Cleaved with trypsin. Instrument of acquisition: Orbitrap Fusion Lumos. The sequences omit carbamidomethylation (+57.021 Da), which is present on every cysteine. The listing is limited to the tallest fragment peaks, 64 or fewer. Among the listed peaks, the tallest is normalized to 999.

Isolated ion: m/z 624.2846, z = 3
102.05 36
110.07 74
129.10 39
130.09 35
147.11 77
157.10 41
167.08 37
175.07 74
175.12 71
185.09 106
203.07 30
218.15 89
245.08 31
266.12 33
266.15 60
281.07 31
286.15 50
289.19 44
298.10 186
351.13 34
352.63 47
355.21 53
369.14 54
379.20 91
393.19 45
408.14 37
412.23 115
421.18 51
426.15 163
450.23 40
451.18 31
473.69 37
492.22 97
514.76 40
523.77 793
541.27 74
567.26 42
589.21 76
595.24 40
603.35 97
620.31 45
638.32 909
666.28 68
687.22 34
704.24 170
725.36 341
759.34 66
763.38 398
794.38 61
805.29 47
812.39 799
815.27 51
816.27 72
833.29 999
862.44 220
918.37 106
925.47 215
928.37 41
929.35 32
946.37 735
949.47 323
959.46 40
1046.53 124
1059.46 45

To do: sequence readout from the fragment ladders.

The precursor m/z of 624.2846 at charge 3+ translates to a neutral mass of 1869.832 Da.

We read the y series from the C-terminus, starting from water plus a proton (19.018):
y1 147.11: +128.09 = K
y2 218.15: +71.04 = A
y3 355.21: +137.06 = H
y4 412.23: +57.02 = G
y5 541.27: +129.04 = E
y6 638.32: +97.05 = P
y7 725.36: +87.04 = S
y8 812.39: +87.03 = S
y9 925.47: +113.08 = L/I
Subtract the last y ion from the whole peptide (MH+): 945.37 = a stretch of undetermined residues

b-ion ladder, read starting at the N-terminus, from a single proton (1.007):
b2 298.10: +297.09 = a gap that fits C(+57.02) + H (order open)
b3 426.15: +128.05 = Q
b4 589.21: +163.06 = Y
b5 704.24: +115.03 = D
b6 833.29: +129.05 = E
b7 946.37: +113.08 = L/I
b8 1059.46: +113.09 = L/I

Putting the steps together: [297.09 Da]QYDELLSSPEGHAK. This is not a full sequence. Leu and Ile weigh the same, so both are written L.

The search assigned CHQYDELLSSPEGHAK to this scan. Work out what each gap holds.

The gap of 297.09 is C[+57.0215]H, calculated 297.090.
The whole peptide comes to 1869.832 Da, against 1869.832 measured.

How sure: 0.99
Labelled peaks: [(102.05, "immonium E"), (110.07, "immonium H"), (129.10, "y1-H2O"), (130.09, "y1-NH3"), (147.11, "y1"), (157.10, "int(SP-CO)"), (167.08, "int(SP-H2O)"), (175.07, "int(SS)"), (185.09, "int(SP)"), (218.15, "y2"), (245.08, "int(DE)"), (266.12, "int(HQ)"), (298.10, "b2"), (352.63, "b5²⁺"), (355.21, "y3"), (408.14, "b3-H2O"), (412.23, "y4"), (421.18, "int(PEGH)"), (426.15, "b3"), (473.69, "b7²⁺"), (492.22, "int(PEGHA)"), (541.27, "y5"), (589.21, "b4"), (620.31, "y6-H2O"), (638.32, "y6"), (687.22, "b5-NH3"), (704.24, "b5"), (725.36, "y7"), (794.38, "y8-H2O"), (805.29, "a6"), (812.39, "y8"), (815.27, "b6-H2O"), (833.29, "b6"), (918.37, "a7"), (925.47, "y9"), (928.37, "b7-H2O"), (946.37, "b7"), (1059.46, "b8")]